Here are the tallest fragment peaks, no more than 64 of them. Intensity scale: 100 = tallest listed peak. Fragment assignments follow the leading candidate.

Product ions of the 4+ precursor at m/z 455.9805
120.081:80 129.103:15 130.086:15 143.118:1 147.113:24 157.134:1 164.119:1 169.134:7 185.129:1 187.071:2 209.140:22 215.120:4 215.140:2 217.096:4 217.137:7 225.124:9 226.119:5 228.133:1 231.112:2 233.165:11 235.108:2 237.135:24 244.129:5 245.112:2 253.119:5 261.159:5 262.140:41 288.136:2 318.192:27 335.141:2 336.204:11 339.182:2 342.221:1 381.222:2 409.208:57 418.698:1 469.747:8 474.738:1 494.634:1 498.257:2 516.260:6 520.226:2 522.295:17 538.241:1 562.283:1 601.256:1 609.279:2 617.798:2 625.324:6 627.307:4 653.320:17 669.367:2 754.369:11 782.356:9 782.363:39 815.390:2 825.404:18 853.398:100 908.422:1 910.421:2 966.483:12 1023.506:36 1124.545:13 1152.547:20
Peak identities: 120.081 -> Imm-F; 129.103 -> y_1-H2O; 130.086 -> y_1-NH3; 147.113 -> y_1; 157.134 -> int AL-CO; 185.129 -> int AL; 187.071 -> int GE; 217.137 -> a_2; 233.165 -> int FI-CO; 244.129 -> y_2-H2O; 245.112 -> y_2-NH3; 261.159 -> int FI; 262.140 -> y_2; 409.208 -> y_3; 474.738 -> b_8-H2O 2+; 516.260 -> b_4; 522.295 -> y_4; 538.241 -> int DRHE; 625.324 -> a_5; 653.320 -> b_5; 669.367 -> y_5; 754.369 -> a_6; 782.363 -> b_6; 825.404 -> a_7; 853.398 -> b_7; 966.483 -> b_8; 1023.506 -> b_9; 1152.547 -> b_10
Hits:
1. LMDRHEALGEFIFDK: very strong, 99%
PTMs: none; Formula: C82H125N21O24S; Mass error: +0.1 ppm; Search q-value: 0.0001; Organism: Trichoplusia ni; Observed mass: 1819.893 Da; Stretches of unproven order: L1-R4

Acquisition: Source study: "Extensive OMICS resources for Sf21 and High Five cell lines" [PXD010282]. The study's record names Spodoptera frugiperda and Trichoplusia ni. Sample details: strain: High Five; material: cells; extract: tryptic peptides, high pH reversed-phase prefractionated; method: MaxQuant Andromeda peak list, HCD FTMS. Cleaved with trypsin. Processing: isotope clusters collapsed and converted to charge 1; other peaks left as measured.